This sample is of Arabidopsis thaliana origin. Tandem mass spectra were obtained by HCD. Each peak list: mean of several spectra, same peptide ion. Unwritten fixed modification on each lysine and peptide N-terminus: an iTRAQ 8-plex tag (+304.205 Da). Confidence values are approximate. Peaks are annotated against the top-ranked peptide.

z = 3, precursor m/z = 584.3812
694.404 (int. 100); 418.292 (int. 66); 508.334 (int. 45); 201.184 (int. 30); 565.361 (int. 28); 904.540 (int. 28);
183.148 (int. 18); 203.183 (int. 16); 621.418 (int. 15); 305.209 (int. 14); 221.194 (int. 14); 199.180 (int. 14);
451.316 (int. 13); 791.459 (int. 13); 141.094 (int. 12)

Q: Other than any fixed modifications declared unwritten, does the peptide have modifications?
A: No.

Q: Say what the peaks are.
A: y1 451.316, y2 508.334, y3 621.418, b1 418.292, b2 565.361, b3 694.404, b4 791.459, b5 904.540, intact tag 305.209

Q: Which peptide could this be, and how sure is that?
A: IFEPILLLGK
Match probability: 0.99

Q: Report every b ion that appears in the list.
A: b1, b2, b3, b4 and b5.

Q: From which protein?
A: Small ribosomal subunit protein uS9z (RPS16A, Q9SK22), residues 51 to 60.